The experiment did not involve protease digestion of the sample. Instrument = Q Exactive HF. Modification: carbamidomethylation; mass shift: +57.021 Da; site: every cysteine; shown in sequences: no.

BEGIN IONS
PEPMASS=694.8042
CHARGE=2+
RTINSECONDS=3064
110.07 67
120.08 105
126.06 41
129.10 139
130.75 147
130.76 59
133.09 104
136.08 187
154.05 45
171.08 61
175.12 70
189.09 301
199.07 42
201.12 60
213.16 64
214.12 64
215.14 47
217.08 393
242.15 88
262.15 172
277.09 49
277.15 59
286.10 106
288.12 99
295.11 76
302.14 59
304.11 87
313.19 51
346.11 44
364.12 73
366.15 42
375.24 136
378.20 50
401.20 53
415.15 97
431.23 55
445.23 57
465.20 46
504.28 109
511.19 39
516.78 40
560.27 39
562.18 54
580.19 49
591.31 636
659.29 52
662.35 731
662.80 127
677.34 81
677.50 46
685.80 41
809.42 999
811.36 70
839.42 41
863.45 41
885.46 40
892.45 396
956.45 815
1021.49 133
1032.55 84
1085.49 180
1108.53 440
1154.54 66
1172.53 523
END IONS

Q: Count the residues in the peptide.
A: Peptide length = 12 residues.

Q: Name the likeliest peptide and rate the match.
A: SESEM(ox)FASELSR (0.99)

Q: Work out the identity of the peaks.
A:
120.08,immonium F
175.12,y(1)
189.09,a(2)
199.07,b(2)-H2O
201.12,LS internal
217.08,b(2)
262.15,y(2)
277.09,EM(ox) internal
286.10,b(3)-H2O
288.12,ASE internal
295.11,M(ox)F internal
304.11,b(3)
346.11,SEM(ox)-H2O internal
364.12,SEM(ox) internal
366.15,M(ox)FA internal
375.24,y(3)
401.20,ASEL internal
415.15,b(4)-H2O
504.28,y(4)
511.19,SEM(ox)F internal
562.18,b(5)-H2O
580.19,b(5)
591.31,y(5)
662.35,y(6)
662.80,parent-CH4SO++
685.80,parent-H2O++
809.42,y(7)
892.45,y(8)-CH4SO
956.45,y(8)
1021.49,y(9)-CH4SO
1085.49,y(9)
1108.53,y(10)-CH4SO
1172.53,y(10)

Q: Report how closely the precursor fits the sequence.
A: Compared with the calculated m/z (694.8036), the error amounts to +0.9 ppm.

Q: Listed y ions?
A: y1, y2, y3, y4, y5, y6, y7, y8, y9 and y10.

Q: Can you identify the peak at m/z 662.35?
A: Peak m/z 662.35 -> y(6): the last 6 residues (ASELSR), charge 1+.